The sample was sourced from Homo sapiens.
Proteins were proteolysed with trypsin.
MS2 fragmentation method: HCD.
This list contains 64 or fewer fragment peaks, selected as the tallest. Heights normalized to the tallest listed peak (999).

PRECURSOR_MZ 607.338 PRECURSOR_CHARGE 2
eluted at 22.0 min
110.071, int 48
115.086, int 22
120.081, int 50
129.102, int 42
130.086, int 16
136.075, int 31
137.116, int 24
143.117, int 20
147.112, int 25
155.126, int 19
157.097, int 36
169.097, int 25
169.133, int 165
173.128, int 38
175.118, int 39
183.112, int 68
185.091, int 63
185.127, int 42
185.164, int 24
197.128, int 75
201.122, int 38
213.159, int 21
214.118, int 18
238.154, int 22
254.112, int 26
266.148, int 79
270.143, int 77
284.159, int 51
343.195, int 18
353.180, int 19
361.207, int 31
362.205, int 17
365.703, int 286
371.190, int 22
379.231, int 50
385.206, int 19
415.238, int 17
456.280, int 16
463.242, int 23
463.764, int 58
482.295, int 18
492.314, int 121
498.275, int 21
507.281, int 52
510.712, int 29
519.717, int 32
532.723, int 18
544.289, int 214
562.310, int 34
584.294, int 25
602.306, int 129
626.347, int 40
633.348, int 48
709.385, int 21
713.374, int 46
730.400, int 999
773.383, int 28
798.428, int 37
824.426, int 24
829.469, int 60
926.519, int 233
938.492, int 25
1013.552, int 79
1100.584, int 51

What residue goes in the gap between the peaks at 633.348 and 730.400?
They sit 97.052 apart, and that matches proline (P) (residue mass 97.053).

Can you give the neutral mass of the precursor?
1212.661 Da, found by subtracting 1.00728 from the m/z and multiplying the difference by 2.

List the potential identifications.
  LSSPVPAVC[+57.0215]RK - 0.99

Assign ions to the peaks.
y6+ at 730.400, y6++ at 365.703, y8+ at 926.519, int PV-CO at 169.133, int SPV-H2O at 266.148, y9+ at 1013.552, b3-H2O+ at 270.143, int PV at 197.128, b2-H2O+ at 183.112, int SP at 185.091, y7+ at 829.469, y8++ at 463.764, y9++ at 507.281, int SPV at 284.159, y10+ at 1100.584, y5+ at 633.348, y6-NH3+ at 713.374, y1-H2O+ at 129.102, b2+ at 201.122, a2+ at 173.128, int SP-CO at 157.097, y4+ at 562.310, y1+ at 147.112, int PAVC[+57.0215]R at 584.294, int PA at 169.097, y3+ at 463.242, int SSPV at 371.190, y9-H2O++ at 498.275, b4+ at 385.206, y7++ at 415.238, y1-NH3+ at 130.086

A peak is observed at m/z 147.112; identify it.
Identity of m/z 147.112: y1+ - the last residue (K), charge 1+.

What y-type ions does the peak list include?
y1, y3, y4, y5, y6, y7, y8, y9 and y10.